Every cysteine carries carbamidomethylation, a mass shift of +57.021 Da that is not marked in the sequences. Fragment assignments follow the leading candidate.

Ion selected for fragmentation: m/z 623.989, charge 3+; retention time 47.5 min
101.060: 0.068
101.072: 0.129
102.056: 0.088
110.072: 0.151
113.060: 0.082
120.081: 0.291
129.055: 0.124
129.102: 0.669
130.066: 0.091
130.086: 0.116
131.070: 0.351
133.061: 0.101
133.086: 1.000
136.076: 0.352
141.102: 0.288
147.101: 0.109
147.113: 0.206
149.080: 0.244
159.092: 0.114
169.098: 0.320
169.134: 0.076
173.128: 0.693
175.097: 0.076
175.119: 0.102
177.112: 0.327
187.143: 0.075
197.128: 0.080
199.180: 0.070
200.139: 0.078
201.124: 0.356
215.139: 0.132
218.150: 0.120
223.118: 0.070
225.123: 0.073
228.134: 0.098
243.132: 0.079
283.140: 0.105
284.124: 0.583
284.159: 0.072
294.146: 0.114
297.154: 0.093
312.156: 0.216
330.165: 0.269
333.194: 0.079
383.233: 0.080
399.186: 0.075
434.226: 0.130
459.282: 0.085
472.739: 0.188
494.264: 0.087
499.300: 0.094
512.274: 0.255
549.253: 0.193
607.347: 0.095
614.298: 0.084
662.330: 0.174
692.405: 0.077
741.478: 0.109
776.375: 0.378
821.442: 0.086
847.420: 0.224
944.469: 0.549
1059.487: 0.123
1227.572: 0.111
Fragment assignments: 147.113 y1, 218.150 y2, 434.226 y4, 549.253 y5, 662.330 y6, 776.375 y7, 847.420 y8, 944.469 y9, 472.739 y9^2, 1059.487 y10, 1227.572 y12, 614.298 y12^2, 201.124 b2, 330.165 b3, 129.102 y1-18, 130.086 y1-17, 200.139 y2-18, 312.156 b3-18, 512.274 b5-18, 173.128 a2, 283.140 int. PAN, 284.124 int. PAD, 102.056 immonium E
Sequence: TVELSIPADPANLDSEAK (secure, 99%)
Modified residues: none
Molecular formula: C80H132N20O31
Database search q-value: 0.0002
Source protein: Acetyl-CoA carboxylase 1 (ACACA, Q13085)
Protein positions: 1992-2009
Measured neutral mass: 1868.945 Da
Stretches of unproven order: T1-V2, L4-I6, P7-A8, S15-E16

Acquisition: Sample organism: Homo sapiens. Experimental condition: material: cultured cells incubated with human plasma; treatment: human plasma and biotin (TurboID proximity labeling); extract: streptavidin pull-down of biotinylated proteins. The protease here was trypsin. Tandem mass spectra were obtained on Q Exactive by means of HCD fragmentation.